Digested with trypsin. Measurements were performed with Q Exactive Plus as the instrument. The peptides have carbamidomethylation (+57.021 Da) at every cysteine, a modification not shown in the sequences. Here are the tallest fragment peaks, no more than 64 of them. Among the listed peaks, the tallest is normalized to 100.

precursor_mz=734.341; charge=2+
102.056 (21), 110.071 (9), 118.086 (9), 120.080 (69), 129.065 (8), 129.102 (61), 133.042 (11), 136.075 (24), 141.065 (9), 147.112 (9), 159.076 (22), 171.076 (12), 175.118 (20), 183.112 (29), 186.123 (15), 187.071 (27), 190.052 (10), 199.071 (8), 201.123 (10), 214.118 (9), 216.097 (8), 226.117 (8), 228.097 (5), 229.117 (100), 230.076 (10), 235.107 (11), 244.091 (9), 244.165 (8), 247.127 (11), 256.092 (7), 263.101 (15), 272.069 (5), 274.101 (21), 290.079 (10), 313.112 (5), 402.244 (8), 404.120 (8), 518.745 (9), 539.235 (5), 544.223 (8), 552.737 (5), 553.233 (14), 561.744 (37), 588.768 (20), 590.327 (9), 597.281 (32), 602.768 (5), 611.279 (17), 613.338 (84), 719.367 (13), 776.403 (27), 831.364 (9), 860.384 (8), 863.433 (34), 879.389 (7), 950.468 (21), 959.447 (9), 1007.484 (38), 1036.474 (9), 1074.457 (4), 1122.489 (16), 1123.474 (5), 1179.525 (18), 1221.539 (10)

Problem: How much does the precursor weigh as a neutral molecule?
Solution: It is 1466.667 Da, since (m/z − 1.00728) × 2 gives that value.

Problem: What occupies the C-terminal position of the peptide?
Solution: The residue is valine (V).

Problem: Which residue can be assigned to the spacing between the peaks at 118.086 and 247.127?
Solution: Between the peaks lies a gap of 129.041, matching glutamate (E), for which the residue mass is 129.043.

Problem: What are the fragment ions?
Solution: 118.086 y1 | 247.127 y2 | 263.101 b2 | 590.327 b5 | 719.367 b6 | 879.389 b7 | 1122.489 b9 | 561.744 b9++ | 1221.539 b10 | 611.279 b10++ | 229.117 y2-H2O | 552.737 b9-H2O++ | 553.233 b9-NH3++ | 602.768 b10-NH3++ | 235.107 a2 | 404.120 internal CEN | 102.056 Imm-E | 120.080 Imm-F | 133.042 Imm-C(cam)

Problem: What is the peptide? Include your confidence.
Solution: FDKKAECENVEV
Confidence: 0.99

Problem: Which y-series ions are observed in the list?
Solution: y1 and y2.

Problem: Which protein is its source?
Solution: Malonyl-CoA:ACP transacylase (MAT) domain-containing protein (PTTT1_LOCUS40495, A0A8J9T2X0), residues 341 to 352.

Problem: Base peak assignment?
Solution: m/z 229.117 is due to y2-H2O, that is, the last 2 residues (EV), charge 1+ after loss of water.

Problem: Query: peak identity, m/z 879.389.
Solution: The peak at m/z 879.389 is assigned to b7, which represents the first 7 residues (FDKKAEC), charge 1+.